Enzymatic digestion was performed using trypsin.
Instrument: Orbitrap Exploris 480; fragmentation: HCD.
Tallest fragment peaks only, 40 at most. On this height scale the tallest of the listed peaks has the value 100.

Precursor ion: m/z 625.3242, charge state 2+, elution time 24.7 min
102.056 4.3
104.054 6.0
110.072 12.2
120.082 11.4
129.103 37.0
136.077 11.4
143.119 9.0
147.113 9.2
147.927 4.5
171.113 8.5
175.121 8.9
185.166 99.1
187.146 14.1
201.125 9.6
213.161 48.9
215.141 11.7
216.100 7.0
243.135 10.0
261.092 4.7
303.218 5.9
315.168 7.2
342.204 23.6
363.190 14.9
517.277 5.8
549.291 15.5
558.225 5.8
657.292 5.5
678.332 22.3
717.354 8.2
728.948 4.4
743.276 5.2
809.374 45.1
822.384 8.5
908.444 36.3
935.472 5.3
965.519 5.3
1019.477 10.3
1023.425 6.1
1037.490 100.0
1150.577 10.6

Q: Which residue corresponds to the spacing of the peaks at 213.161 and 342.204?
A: The distance between the peaks is 129.043, which fits the residue mass of glutamate (E), 129.043.

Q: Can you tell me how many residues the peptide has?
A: Residues: 11.

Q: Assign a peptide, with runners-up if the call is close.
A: VIEVMESVSEK (99%)

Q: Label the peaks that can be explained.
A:
mz,ion
102.056,imm(E)
104.054,imm(M)
129.103,y_1-H2O
147.113,y_1
185.166,a_2
213.161,b_2
215.141,internal IE-CO
243.135,internal IE
261.092,internal ME
342.204,b_3
363.190,y_3
549.291,y_5
678.332,y_6
809.374,y_7
908.444,y_8
1019.477,y_9-H2O
1037.490,y_9
1150.577,y_10

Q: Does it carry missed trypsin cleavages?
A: Zero.